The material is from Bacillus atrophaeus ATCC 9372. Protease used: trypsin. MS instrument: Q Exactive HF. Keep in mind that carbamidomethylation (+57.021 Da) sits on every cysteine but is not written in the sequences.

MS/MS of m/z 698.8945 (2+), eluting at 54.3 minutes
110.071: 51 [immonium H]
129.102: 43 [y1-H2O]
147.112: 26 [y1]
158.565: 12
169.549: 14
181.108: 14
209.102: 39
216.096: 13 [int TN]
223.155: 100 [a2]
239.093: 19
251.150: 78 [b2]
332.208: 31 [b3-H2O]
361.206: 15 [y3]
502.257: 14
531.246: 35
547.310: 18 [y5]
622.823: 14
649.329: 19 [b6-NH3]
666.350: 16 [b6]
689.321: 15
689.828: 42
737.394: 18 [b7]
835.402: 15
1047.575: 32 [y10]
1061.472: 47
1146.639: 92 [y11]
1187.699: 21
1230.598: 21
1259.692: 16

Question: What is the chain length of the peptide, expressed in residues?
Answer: 13 residues long.

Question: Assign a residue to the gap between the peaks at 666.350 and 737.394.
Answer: The distance between the peaks is 71.044, which fits the residue mass of alanine (A), 71.037.

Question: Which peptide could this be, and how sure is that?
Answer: HIVTNTAISVVDK (99%)

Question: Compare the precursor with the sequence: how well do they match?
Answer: Taking 698.8934 as the calculated m/z, the error equals +1.6 ppm.

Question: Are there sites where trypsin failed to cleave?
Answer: The peptide contains none.

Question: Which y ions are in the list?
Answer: y1, y3, y5, y10 and y11.